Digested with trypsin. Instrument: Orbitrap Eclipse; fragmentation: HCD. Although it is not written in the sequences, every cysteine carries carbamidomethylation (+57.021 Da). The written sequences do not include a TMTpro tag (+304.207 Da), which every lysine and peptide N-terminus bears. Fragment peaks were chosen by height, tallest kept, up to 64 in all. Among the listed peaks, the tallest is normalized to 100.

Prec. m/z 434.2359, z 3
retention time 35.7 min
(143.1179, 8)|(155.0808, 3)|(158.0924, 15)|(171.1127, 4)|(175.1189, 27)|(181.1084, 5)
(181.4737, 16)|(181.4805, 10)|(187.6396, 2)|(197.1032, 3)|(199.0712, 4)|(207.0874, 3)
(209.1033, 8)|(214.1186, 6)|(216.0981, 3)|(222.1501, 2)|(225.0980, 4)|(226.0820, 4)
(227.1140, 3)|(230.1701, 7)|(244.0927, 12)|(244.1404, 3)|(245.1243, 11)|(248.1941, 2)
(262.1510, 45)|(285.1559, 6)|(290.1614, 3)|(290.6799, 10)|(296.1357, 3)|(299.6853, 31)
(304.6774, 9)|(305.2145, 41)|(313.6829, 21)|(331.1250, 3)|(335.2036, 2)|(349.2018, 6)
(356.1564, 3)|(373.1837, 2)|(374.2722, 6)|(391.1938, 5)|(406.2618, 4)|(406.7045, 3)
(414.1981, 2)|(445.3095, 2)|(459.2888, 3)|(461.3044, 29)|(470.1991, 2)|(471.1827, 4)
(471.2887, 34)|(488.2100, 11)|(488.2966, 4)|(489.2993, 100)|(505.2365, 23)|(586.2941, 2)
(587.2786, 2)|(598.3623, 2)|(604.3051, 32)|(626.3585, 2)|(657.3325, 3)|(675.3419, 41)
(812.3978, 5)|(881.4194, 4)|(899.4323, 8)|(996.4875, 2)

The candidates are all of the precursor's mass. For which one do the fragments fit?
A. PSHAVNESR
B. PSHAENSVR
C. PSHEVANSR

A - PSHAVNESR.

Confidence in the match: near certain, 99%
Assignments:
143.12: int(AV-CO)
158.09: y1-NH3
171.11: int(AV)
175.12: y1
181.11: int(HA-CO)
197.10: int(SH-CO)
207.09: int(SH-H2O)
209.10: int(HA)
214.12: int(VN)
216.10: int(NE-CO)
225.10: int(SH)
226.08: int(NE-H2O)
244.09: int(NE)
244.14: y2-H2O
245.12: y2-NH3
262.15: y2
285.16: int(AVN)
296.14: int(SHA)
304.68: b3-H2O++
305.21: intact tag
313.68: b3++
331.13: int(NES)
349.20: b4++
373.18: y3-H2O
374.27: a1
391.19: y3
406.70: y7++
414.20: int(AVNE)
461.30: a2
471.29: b2-H2O
488.21: y4-NH3
489.30: b2
505.24: y4
586.29: y5-H2O
587.28: y5-NH3
598.36: a3
604.31: y5
626.36: b3
657.33: y6-H2O
675.34: y6
812.40: y7
881.42: y8-H2O
899.43: y8